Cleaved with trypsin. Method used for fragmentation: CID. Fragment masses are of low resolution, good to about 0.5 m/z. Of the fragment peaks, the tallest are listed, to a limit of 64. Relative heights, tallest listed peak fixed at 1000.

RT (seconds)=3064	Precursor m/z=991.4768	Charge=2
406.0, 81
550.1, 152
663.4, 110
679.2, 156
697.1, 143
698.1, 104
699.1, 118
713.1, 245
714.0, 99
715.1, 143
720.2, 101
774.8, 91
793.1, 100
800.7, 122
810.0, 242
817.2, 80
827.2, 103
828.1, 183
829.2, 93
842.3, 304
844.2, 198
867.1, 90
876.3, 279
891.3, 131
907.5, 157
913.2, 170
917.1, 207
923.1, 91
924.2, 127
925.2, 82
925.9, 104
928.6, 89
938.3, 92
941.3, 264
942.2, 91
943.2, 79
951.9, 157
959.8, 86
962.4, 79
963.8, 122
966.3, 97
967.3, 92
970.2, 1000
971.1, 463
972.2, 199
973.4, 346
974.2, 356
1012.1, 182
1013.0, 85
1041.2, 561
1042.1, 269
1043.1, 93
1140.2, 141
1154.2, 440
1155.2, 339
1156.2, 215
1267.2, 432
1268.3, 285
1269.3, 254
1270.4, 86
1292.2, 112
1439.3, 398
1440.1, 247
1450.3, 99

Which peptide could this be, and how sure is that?
1. EAGQDTIILAGAEYGSGSSR: 99%

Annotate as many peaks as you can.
{"406.0": "y4", "550.1": "y6", "697.1": "b7-18", "713.1": "y7", "714.0": "y7 isotope", "715.1": "b7", "810.0": "b8-18", "817.2": "b17(2+)", "828.1": "b8", "829.2": "b8 isotope", "842.3": "y8", "891.3": "y18(2+)", "913.2": "y9 or a9", "923.1": "b9-18", "924.2": "b9-17", "925.2": "b9-17 isotope", "941.3": "b9", "942.2": "b9 isotope", "970.2": "y10", "971.1": "y10 isotope", "1012.1": "b10", "1013.0": "b10 isotope", "1041.2": "y11", "1042.1": "y11 isotope", "1140.2": "b12", "1154.2": "y12", "1155.2": "y12 isotope", "1267.2": "y13", "1268.3": "y13 isotope"}

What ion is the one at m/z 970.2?
The ion y10 gives the peak at m/z 970.2; it corresponds to the last 10 residues (GAEYGSGSSR), charge 1+.

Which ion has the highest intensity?
Identity of m/z 970.2: y10 - the last 10 residues (GAEYGSGSSR), charge 1+.